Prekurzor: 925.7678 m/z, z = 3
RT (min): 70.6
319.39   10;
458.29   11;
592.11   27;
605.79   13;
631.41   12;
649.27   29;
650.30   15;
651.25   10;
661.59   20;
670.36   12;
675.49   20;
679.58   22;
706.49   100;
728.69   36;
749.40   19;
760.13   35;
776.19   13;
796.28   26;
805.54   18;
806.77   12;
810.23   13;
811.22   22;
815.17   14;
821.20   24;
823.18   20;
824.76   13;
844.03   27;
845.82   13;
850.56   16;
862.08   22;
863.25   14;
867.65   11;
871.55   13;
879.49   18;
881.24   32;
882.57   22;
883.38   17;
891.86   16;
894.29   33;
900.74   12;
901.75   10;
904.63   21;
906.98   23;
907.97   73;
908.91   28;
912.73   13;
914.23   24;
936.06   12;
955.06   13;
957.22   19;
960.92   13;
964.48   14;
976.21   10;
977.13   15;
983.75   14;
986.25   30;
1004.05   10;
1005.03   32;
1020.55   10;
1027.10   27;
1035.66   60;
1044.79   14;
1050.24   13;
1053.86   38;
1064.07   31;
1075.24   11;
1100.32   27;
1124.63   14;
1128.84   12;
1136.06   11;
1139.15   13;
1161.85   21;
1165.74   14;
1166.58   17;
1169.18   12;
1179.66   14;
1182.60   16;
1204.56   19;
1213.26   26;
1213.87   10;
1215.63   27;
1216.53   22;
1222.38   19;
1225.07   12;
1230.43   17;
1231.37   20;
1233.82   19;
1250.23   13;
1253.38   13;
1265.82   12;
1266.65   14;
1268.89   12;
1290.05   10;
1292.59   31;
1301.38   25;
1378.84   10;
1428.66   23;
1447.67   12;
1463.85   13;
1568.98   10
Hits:
1) LFDSETTDGTNWIYQAQVGGSTASAR (60%)
Fragment ions:
| m/z | ion |
|---|---|
| 592.11 | y6 or b5 |
| 649.27 | y7 |
| 650.30 | y7 iso1 |
| 706.49 | y8 |
| 776.19 | b7-18 |
| 881.24 | a8 |
| 1035.66 | b18^2 |
| 1064.07 | b19^2 |
| 1136.06 | b21^2 |

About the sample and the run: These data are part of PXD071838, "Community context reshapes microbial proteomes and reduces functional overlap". Digestion protease: trypsin. Fragmentation: CID. MS2 resolution: low (0.5 m/z tolerance).